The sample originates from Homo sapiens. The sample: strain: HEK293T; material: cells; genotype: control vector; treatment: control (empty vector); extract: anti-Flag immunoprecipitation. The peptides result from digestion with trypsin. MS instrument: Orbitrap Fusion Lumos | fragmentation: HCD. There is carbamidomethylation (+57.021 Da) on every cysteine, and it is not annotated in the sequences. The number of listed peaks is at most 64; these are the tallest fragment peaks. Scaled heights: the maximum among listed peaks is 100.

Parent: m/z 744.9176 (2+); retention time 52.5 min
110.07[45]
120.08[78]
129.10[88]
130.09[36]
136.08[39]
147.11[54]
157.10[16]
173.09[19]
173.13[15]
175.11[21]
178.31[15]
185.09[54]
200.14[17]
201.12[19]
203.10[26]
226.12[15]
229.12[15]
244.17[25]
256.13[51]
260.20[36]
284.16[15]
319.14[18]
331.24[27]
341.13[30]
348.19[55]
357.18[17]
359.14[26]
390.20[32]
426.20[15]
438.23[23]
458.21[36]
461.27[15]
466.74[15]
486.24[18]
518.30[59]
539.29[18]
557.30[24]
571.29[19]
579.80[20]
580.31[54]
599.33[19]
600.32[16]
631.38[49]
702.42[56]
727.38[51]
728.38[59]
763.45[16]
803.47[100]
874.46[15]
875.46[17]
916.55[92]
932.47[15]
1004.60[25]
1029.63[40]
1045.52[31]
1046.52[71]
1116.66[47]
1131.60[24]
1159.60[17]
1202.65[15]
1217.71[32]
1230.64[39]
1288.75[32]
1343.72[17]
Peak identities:
147.11,y1+
260.20,y2+
331.24,y3+
486.24,b5+
599.33,b6+
727.38,b7+
874.46,b8+
1045.52,b10+
129.10,y1-H2O+
130.09,y1-NH3+
120.08,imm(F)
Sequences that fit:
1. M(+15.99)VS(-18.01)AVLQFGNIALK 0.85
2. something else 0.15
Modified residues: oxidation on M1 and dehydration on S3; Molecular formula: C68H113N17O18S; Theoretical neutral mass: 1487.8170 Da; Explained intensity: 21%; Backbone bonds with an ion: 8 of 13; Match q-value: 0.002; Taxon: Homo sapiens; Precursor neutral mass: 1487.821 Da; Stretches of unproven order: M1-V5, G9-N10